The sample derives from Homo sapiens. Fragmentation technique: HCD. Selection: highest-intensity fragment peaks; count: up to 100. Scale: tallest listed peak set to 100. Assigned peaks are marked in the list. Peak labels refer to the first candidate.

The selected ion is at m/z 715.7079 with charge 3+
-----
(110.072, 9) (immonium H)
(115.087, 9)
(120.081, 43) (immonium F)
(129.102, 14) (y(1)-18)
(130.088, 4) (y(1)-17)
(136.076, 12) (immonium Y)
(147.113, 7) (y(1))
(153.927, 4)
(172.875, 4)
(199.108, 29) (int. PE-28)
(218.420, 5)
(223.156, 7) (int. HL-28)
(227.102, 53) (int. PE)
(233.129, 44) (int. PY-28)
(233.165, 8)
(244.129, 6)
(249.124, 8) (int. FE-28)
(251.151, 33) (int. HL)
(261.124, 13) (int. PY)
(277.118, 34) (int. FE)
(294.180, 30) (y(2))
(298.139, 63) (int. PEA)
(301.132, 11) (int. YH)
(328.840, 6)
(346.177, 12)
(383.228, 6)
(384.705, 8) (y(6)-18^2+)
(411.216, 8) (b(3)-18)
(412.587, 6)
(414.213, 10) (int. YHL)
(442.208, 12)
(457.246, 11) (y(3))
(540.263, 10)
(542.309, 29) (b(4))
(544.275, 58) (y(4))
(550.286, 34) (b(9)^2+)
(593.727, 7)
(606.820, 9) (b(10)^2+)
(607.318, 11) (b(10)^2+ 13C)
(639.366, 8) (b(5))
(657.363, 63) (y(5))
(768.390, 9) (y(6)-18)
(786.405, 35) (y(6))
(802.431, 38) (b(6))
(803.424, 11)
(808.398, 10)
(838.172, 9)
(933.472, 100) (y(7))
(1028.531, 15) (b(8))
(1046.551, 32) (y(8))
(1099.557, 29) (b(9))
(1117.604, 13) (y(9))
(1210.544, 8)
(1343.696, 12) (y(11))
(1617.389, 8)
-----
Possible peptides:
1. KYHLPYPEAIFEISYFK, probability 99%
Modified residues: none | Molecular formula: C107H149N21O26 | Theoretical neutral mass: 2144.0983 Da | Mass error: +1.7 ppm | Matched intensity: 87% | Protein's organism: Homo sapiens | Measured neutral mass: 2144.102 Da